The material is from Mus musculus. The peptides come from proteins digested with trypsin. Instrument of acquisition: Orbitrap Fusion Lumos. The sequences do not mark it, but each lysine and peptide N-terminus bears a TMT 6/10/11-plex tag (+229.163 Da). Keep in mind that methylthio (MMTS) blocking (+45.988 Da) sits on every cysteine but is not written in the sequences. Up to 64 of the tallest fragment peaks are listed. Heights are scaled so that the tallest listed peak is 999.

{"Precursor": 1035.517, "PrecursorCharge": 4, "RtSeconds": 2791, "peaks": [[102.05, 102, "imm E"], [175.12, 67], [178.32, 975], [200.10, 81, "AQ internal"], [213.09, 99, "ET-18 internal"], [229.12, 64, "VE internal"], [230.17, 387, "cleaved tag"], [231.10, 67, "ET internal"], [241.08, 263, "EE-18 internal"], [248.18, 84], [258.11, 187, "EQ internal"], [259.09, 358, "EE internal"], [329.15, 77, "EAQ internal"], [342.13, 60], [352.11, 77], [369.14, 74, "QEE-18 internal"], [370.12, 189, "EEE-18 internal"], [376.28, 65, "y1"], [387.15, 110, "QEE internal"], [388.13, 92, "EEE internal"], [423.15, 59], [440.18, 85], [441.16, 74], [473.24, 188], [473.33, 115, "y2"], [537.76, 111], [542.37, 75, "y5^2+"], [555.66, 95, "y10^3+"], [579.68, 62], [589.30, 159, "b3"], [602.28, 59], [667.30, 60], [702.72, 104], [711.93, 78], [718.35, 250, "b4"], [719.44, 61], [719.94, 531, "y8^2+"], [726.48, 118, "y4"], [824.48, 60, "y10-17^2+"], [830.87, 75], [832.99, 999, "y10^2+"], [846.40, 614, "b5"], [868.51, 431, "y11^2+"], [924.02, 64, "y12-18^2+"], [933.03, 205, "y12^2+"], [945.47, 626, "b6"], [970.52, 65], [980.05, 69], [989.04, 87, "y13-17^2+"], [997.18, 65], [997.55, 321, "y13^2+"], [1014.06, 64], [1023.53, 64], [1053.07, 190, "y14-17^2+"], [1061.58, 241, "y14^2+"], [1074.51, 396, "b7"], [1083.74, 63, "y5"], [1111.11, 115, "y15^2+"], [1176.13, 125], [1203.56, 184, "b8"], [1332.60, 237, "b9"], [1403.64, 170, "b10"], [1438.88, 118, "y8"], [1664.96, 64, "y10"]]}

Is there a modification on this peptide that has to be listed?
No modifications to list.

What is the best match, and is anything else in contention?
{"EETEQVEEEAQEEEVQEEAPEPEEKPRPK": 0.99}

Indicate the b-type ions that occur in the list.
b3, b4, b5, b6, b7, b8, b9 and b10.

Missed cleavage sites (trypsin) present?
The peptide contains none.

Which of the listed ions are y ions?
y1, y2, y4, y5, y8, y10, y11, y12, y13, y14 and y15.